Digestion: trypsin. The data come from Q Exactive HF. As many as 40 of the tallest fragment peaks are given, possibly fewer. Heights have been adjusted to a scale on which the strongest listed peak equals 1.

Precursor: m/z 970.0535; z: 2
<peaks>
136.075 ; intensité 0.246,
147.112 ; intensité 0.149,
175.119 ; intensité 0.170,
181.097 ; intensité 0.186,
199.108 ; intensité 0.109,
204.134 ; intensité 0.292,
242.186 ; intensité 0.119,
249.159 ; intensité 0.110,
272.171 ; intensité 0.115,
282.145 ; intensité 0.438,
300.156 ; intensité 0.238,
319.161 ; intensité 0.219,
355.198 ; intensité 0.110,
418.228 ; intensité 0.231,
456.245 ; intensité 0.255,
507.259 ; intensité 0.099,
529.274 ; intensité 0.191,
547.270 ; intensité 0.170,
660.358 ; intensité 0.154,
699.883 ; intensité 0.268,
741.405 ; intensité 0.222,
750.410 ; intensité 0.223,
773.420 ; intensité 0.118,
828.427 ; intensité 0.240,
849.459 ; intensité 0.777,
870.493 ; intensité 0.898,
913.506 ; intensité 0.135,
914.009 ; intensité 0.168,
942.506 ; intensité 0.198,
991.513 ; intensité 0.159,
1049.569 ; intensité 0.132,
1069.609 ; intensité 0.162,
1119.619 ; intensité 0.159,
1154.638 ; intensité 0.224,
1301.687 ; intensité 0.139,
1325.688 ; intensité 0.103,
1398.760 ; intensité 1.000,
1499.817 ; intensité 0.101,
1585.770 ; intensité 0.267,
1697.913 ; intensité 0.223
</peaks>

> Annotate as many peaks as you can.
y13	1398.760
y8	870.493
y16++	849.459
internal-PTT-H2O	282.145
y2	204.134
y13++	699.883
internal-PTT	300.156
y4	418.228
y11	1154.638
y16	1697.913
y14++	750.410
y14-H2O++	741.405
y3	319.161
internal-PFGQV	529.274
internal-PT-H2O	181.097
y5	547.270
y17++ isotope	914.009
b10	1069.609
y6	660.358
y1	147.112
y17++	913.506
b2	242.186
internal-PT	199.108
y14	1499.817

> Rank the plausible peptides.
IKPTTPFGQVPILEVDGK, probability 0.99